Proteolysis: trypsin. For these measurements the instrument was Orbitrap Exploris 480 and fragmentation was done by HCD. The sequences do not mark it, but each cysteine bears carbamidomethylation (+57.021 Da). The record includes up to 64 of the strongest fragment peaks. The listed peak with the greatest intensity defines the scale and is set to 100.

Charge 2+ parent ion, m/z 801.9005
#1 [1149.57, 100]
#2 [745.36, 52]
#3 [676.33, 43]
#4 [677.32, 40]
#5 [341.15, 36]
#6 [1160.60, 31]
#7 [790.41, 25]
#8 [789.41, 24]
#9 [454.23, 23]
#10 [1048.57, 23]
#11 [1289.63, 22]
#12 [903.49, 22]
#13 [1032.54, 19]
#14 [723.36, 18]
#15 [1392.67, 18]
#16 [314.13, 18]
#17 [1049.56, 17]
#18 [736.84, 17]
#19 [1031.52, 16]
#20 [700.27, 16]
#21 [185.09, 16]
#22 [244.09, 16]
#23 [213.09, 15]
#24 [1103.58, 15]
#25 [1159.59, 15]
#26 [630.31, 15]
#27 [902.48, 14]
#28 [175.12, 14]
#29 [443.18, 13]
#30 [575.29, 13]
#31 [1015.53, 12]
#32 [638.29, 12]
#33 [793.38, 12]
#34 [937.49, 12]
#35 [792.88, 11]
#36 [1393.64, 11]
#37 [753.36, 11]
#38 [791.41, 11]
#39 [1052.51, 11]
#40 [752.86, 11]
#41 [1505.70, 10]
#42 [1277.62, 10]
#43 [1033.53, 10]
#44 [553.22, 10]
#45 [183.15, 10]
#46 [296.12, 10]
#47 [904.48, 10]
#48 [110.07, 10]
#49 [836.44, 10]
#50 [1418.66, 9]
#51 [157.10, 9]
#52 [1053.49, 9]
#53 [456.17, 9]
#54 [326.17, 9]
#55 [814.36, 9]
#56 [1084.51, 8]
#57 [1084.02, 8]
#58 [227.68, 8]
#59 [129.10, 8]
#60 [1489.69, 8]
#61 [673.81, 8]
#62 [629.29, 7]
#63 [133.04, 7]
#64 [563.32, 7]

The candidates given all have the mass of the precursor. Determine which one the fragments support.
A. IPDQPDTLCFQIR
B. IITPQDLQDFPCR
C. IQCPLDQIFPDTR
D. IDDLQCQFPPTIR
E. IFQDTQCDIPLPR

Select A (IPDQPDTLCFQIR). Matches (b and y ions) = 14 for A, 4 for B, 3 for C, 3 for D and 3 for E.

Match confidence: 99%
What each peak is: 1149.57: y9 | 745.36: y12++ | 341.15: PDQ internal | 454.23: b4 | 723.36: y5 | 1392.67: y11 | 314.13: PDT internal | 736.84: y12-NH3++ | 630.31: y10-H2O++ | 175.12: y1 | 575.29: y9++ | 793.38: p-NH3++ | 937.49: y7 | 792.88: p-H2O++ | 1052.51: y8 | 1277.62: y10 | 553.22: PDQPD internal | 183.15: a2 | 296.12: PDT-H2O internal | 836.44: y6 | 456.17: DQPD internal | 326.17: b3 | 1489.69: y12 | 133.04: imm C(cam) | 563.32: y4